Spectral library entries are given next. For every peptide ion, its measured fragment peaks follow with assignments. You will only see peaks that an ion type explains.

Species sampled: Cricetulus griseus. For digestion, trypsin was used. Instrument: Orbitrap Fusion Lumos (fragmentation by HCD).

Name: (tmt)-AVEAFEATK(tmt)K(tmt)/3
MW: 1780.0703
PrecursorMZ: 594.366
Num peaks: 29
120.081 5 F immonium
230.170 100 whole tag
273.213 14 a1
301.208 33 b1
372.282 8 a2
376.277 36 y1
400.276 19 b2
417.794 5 y3 2+
453.313 20 y4 2+
501.324 6 a3
517.836 5 y5 2+
529.320 28 b3
591.369 8 y6 2+
600.356 27 b4
626.888 16 y7 2+
691.409 15 y8 2+
703.410 6 b9 2+
719.430 5 a5
733.535 6 y2
740.944 16 y9 2+
747.425 15 b5
834.583 8 y3
876.468 21 b6
905.620 10 y4
947.505 11 b7
1034.660 9 y5
1048.554 6 b8
1181.730 9 y6
1252.769 6 y7
Confidence: near certain

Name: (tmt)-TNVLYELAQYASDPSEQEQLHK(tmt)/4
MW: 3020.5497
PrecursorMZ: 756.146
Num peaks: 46
136.076 43 Y immonium
185.092 6 int(PS)
185.129 4 int(LA)
200.103 11 int(AQ)
207.113 6 int(YA-CO)
230.170 32 whole tag
235.108 6 int(YA)
240.098 4 int(EQ-H2O)
258.109 5 int(EQ)
293.113 19 int(YE)
296.124 5 int(PSE-H2O)
314.135 5 int(PSE)
363.167 4 int(AQY)
376.276 50 y1
442.193 7 int(PSEQ)
445.261 12 b2
513.336 58 y2
516.335 11 a3
544.330 48 b3
570.815 4 y7 2+
571.237 6 int(PSEQE)
614.331 6 y8 2+
626.419 23 y3
653.853 6 y9-H2O 2+
654.350 8 y9-NH3 2+
657.414 88 b4
662.857 46 y9 2+
720.370 4 y10 2+
720.872 4 y10 2+ 13C
737.452 6 y4-NH3
754.477 14 y4
763.886 5 y11 2+
764.388 6 y11 2+ 13C
799.406 5 y12 2+
799.907 7 y12 2+ 13C
820.477 42 b5
883.521 15 y5
921.525 9 a6
949.520 100 b6
994.554 5 y6-NH3
1011.580 9 y6
1062.604 17 b7
1133.641 13 b8
1140.620 5 y7
1227.654 6 y8
1324.705 14 y9
Confidence: near certain